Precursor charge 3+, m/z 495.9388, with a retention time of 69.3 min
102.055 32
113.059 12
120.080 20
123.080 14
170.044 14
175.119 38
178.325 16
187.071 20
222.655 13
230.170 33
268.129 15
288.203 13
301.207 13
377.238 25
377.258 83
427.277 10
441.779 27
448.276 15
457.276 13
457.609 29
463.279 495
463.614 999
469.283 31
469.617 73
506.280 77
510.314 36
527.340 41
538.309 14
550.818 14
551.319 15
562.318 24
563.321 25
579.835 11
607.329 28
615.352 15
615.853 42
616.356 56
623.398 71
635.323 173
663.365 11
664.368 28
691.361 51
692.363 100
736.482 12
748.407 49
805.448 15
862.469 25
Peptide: (+229.16)-FEEILT(+79.97)RLR
Match confidence: 99%
Could also be: none found
Explained intensity: 40%; Observed mass: 1484.795 Da
Labelled peaks:
463.279 → parent-H3PO4^3
635.323 → b3
377.258 → y6-H3PO4^2
506.280 → b2
748.407 → b4
527.340 → y4-H3PO4
175.119 → y1
230.170 → tag ion
102.055 → immonium E
607.329 → a3
441.779 → y7-H3PO4^2
377.238 → b1
120.080 → immonium F
551.319 → b7-H3PO4^2 iso1
550.818 → b7-H3PO4^2
288.203 → y2
222.655 → y3^2
427.277 → y3-NH3

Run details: Species: Mus musculus. Conditions of this sample: strain: C57BL/6J; material: quadriceps muscle; extract: TiO2 phosphopeptide enrichment (acetyl-lysine flow-through); sex: female; mixed groups: young, aged, aged + Corylin, pooled reference. The peptides come from proteins digested with trypsin. Acquisition instrument: Orbitrap Fusion Lumos.